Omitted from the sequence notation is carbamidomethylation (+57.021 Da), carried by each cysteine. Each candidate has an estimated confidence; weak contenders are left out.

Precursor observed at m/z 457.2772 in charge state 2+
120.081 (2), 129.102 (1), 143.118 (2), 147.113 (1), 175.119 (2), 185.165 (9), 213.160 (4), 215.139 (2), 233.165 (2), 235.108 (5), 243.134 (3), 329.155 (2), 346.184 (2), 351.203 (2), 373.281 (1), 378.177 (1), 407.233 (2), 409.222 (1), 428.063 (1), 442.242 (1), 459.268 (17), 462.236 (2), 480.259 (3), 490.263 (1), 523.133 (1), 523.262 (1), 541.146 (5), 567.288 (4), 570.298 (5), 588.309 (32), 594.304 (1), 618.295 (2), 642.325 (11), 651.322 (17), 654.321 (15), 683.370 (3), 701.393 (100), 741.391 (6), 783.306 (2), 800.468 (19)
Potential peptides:
1. IVIELNGR, confident
Formula: C40H72N12O12; Backbone bonds with an ion: 6 of 7; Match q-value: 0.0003; From protein: 30S ribosomal protein S8, chloroplastic (PPAR00522_LOCUS7268, A0A7S0YBE7); Residues: 61-68; Precursor neutral mass: 912.540 Da
Peak annotations: y1 +R (175.119); y3 +NG (346.184); y4 +L (459.268); y5 +E (588.309); y6 +I (701.393); y6^2 (351.203); y7 +V (800.468); b2 +IV (213.160); y3-NH3 (329.155); y4-NH3 (442.242); y5-H2O (570.298); a2 (185.165); IE-CO internal (215.139); IE internal (243.134)

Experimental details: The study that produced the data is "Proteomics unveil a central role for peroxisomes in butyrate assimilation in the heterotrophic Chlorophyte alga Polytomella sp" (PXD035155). The sample was taken from Polytomella sp. SAG 198.80. Sample details: strain: SAG 198.80; material: cells; medium: HBP medium with butyrate (1 gC/L); time: exponential growth phase. Enzymatic digestion was performed using trypsin. Instrument used: Q Exactive HF.